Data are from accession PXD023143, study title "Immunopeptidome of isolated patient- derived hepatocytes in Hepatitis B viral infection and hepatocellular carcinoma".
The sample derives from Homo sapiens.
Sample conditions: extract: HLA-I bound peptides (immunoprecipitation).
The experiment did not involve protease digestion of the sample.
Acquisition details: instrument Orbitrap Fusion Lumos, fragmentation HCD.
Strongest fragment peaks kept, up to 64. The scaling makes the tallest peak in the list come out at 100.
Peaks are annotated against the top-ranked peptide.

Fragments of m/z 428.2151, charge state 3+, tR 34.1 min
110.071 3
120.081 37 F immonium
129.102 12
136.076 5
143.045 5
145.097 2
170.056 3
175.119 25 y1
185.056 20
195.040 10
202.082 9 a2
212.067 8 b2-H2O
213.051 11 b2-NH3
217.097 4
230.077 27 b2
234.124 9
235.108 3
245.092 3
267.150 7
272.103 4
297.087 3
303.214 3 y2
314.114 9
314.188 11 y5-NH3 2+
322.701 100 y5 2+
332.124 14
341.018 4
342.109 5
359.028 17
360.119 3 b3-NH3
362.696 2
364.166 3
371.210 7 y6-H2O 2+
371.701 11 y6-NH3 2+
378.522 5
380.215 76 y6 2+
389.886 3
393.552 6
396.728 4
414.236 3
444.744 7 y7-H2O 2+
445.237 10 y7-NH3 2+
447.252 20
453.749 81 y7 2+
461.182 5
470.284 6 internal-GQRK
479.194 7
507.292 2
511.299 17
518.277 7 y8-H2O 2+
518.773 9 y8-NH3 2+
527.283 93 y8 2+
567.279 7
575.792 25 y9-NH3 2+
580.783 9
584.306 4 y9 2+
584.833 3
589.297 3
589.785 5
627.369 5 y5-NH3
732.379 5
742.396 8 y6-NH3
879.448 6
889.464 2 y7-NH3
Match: DNFFDGQRKR, 0.99
Formula: C55H83N19O17 | Theoretical neutral mass: 1281.6214 Da | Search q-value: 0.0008 | Protein: Protein salvador homolog 1 (SAV1, Q9H4B6)